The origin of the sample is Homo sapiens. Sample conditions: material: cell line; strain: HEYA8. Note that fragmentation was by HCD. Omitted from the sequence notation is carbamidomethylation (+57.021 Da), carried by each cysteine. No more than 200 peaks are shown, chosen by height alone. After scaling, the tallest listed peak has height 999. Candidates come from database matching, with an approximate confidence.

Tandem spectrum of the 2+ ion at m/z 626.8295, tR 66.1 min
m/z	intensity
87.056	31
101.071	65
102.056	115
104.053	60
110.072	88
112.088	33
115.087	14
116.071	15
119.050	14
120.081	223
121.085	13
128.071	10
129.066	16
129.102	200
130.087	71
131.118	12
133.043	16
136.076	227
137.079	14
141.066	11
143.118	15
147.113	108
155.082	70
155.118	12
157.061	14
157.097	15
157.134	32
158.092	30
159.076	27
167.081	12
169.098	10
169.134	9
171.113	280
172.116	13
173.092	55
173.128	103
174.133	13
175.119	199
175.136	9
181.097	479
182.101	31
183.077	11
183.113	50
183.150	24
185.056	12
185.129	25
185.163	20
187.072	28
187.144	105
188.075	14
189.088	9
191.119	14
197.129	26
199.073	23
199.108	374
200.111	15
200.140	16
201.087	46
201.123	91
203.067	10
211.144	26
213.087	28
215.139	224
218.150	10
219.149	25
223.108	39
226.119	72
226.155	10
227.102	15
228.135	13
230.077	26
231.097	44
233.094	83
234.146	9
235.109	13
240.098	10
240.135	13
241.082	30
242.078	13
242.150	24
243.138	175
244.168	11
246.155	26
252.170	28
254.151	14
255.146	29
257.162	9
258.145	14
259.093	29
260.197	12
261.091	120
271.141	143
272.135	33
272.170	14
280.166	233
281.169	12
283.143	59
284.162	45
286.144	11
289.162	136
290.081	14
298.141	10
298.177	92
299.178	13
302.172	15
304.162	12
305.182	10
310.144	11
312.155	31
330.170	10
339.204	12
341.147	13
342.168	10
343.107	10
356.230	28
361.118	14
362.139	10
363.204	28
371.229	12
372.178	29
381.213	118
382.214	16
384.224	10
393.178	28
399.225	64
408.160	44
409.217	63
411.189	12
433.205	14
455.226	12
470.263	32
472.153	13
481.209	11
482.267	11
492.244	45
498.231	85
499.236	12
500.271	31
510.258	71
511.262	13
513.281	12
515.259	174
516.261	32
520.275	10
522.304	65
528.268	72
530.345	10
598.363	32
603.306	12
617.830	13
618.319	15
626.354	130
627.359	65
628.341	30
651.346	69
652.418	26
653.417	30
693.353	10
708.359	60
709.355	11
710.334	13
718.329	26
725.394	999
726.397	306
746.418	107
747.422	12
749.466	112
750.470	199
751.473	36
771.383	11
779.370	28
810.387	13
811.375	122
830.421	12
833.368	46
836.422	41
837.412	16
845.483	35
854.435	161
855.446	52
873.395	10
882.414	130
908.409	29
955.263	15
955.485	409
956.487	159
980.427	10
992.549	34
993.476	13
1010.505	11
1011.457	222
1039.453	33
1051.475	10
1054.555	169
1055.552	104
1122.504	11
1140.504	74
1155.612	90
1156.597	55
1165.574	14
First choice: PTVTEPLPENR
Est. probability: 0.99
Chemical formula: C54H89N15O19
Calculated mass: 1251.6459 Da
Precursor error: -1.2 ppm
Backbone bonds with an ion: 8 of 10
Protein match: A-kinase anchor protein 12 (AKAP12, Q02952)
Residues: 948-958
Observed mass: 1251.644 Da
Peak identities:
- 725.394: y6
- 181.097: b2-H2O
- 955.485: y8
- 199.108: b2
- 726.397: y6 iso1
- 171.113: a2
- 280.166: b3-H2O
- 175.119: y1
- 515.259: y4
- 1054.555: y9
- 854.435: y7
- 956.487: y8 iso1
- 289.162: y2
- 381.213: b4-H2O
- 102.056: imm. E
- 1055.552: y9 iso1
- 173.128: int. TV-CO
- 298.177: b3
- 201.123: int. TV
- 1155.612: y10
- 498.231: y4-NH3
- 528.268: b5
- 510.258: b5-H2O
- 399.225: b4
- 183.113: int. TV-H2O
- 284.162: int. TVT-H2O
- 231.097: int. TE
- 836.422: y7-H2O
- 272.135: y2-NH3
- 112.088: imm. R-NH3
- 516.261: y4 iso1
- 87.056: imm. N
- 500.271: a5
- 182.101: b2-H2O iso1
- 158.092: y1-NH3
- 213.087: int. TE-H2O
- 363.204: y6²⁺
- 211.144: int. PL
- 183.150: int. PL-CO
- 837.412: y7-NH3
- 382.214: b4-H2O iso1
- 618.319: prec-NH3²⁺
- 227.102: int. EP
- 200.111: b2 iso1
- 302.172: int. TVT
- 174.133: int. TV-CO iso1
- 172.116: a2 iso1
- 341.147: int. PEN
- 617.830: prec-H2O²⁺
- 299.178: b3 iso1
- 511.262: b5-H2O iso1
- 499.236: y4-NH3 iso1
- 371.229: a4
- 281.169: b3-H2O iso1